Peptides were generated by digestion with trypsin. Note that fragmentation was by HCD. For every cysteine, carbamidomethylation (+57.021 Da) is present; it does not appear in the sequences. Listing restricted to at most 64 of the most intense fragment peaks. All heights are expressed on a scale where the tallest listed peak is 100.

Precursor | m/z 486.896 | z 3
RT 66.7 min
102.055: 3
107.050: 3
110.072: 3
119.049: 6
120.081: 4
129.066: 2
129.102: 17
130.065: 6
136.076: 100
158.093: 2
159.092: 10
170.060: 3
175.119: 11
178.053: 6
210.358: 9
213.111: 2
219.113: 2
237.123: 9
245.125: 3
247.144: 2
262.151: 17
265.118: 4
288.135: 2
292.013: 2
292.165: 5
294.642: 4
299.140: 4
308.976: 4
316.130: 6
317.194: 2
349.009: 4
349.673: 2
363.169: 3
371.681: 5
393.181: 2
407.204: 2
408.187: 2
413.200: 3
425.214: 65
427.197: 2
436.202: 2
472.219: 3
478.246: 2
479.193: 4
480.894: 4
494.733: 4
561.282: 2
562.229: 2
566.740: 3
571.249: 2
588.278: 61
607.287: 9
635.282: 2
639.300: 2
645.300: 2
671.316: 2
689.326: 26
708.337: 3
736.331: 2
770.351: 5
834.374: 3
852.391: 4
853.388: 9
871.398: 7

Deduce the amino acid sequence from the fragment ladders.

In neutral form, the 3+ precursor at m/z 486.896 has a mass of 1457.666 Da.

From the C-terminus, the y series, with water plus one proton (19.018) as its origin:
y1 175.119: +156.101 = R
y2 262.151: +87.032 = S
y3 425.214: +163.063 = Y
y4 588.278: +163.064 = Y
y5 689.326: +101.048 = T
y6 852.391: +163.065 = Y
Spacing between the final y ion and MH+: 606.28 = a gap (residues unknown)

Reading from the N-terminal end, the b series starts at a proton (1.007):
b2 292.165: +291.158 = a gap that could be K + Y
b3 478.246: +186.081 = W
b4 607.287: +129.041 = E
b5 770.351: +163.064 = Y
b6 871.398: +101.047 = T

Reading, N- to C-terminus: {291.158}WEYTYYSR (unresolved stretches are given as masses).

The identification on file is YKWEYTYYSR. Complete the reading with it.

291.158 = YK (calculated 291.158)
Total: 1457.662 Da calculated, 1457.666 Da from the precursor.

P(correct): 98%
Fragment ions:
102.055: imm(E)
136.076: imm(Y)
158.093: y1-NH3
159.092: imm(W)
175.119: y1
213.111: y3++
237.123: internal-YT-CO
245.125: y2-NH3
262.151: y2
265.118: internal-YT
288.135: internal-WE-CO
292.165: b2
294.642: y4++
316.130: internal-WE
407.204: y3-H2O
408.187: y3-NH3
425.214: y3
427.197: b6-H2O++
436.202: b6++
478.246: b3
479.193: internal-WEY
480.894: precursor-H2O+++
571.249: y4-NH3
588.278: y4
607.287: b4
639.300: y9-H2O++
671.316: y5-H2O
689.326: y5
770.351: b5
834.374: y6-H2O
852.391: y6
853.388: b6-H2O
871.398: b6